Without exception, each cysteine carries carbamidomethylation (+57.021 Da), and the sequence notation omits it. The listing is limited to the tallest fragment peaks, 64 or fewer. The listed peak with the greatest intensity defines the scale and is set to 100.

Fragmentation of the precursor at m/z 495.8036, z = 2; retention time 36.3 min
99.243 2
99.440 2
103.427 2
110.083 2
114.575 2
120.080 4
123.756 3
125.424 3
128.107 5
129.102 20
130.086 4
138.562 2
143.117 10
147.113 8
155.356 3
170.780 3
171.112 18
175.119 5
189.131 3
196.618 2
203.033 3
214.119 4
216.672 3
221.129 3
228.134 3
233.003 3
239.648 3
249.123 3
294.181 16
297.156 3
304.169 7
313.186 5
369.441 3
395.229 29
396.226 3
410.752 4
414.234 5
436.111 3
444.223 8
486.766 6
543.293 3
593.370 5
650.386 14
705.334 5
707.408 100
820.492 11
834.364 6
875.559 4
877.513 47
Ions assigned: y1 = 147.113; y2 = 294.181; y3 = 395.229; y5 = 593.370; y6 = 650.386; y7 = 707.408; y8 = 820.492; y8++ = 410.752; y9 = 877.513; b2 = 171.112; y1-H2O = 129.102; y1-NH3 = 130.086; a2 = 143.117; int. GGV = 214.119; int. TF-CO = 221.129; int. GIG = 228.134; int. TF = 249.123; int. GGVV = 313.186; imm. F = 120.080
Top hit: LGIGGVVTFK
How sure: confident, 99%
Alternative assignments: none
Elemental formula: C47H79N11O12 | Error: +1.7 ppm | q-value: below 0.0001 | Species: Flavobacterium johnsoniae | Precursor neutral mass: 989.593 Da | Order taken from the database: none

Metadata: The sample was prepared from Flavobacterium johnsoniae UW101. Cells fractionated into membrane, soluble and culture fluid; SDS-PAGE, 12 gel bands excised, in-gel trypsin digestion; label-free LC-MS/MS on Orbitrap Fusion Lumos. The sample: strain: UW101; extract: SDS-PAGE gel bands, trypsin digest. Digestion of the proteins employed trypsin. Run on Orbitrap Fusion Lumos.